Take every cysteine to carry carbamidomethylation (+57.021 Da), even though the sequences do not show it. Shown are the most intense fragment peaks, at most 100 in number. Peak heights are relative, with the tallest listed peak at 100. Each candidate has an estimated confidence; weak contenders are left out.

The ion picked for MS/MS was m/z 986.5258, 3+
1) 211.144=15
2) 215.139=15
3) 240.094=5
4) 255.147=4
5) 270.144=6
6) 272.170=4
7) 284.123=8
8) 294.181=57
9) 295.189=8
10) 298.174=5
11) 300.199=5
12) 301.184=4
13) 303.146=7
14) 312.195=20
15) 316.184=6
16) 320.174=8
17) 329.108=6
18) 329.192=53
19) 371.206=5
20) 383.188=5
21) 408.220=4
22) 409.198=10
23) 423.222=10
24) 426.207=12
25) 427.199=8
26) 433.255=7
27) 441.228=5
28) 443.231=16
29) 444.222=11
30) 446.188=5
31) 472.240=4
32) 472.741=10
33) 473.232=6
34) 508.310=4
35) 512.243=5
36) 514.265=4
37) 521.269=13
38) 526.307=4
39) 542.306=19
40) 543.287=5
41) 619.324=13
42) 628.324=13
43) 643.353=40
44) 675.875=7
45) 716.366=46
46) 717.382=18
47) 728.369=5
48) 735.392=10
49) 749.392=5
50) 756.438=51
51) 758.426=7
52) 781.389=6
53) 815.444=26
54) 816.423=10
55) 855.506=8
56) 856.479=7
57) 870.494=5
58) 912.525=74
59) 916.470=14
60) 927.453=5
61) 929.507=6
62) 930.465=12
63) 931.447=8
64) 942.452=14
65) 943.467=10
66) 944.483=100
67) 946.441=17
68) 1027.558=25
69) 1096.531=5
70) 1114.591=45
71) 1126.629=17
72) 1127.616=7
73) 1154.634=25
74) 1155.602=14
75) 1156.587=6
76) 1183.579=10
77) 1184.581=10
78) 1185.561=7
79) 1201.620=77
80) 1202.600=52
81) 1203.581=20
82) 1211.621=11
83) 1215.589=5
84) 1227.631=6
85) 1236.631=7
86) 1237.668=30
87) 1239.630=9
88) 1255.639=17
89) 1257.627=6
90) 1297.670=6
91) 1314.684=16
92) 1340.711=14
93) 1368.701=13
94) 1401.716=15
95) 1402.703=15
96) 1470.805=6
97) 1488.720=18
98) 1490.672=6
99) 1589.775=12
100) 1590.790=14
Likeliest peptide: none found
Measured neutral mass: 2956.556 Da

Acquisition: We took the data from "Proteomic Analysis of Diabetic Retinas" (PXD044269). In terms of species, the sample is from Mus musculus. The sample: strain: C57BL/6J; material: retina; extract: global proteome (no glycan enrichment). Peptides were generated by digestion with trypsin. For these measurements the instrument was LTQ Orbitrap Velos and fragmentation was done by HCD.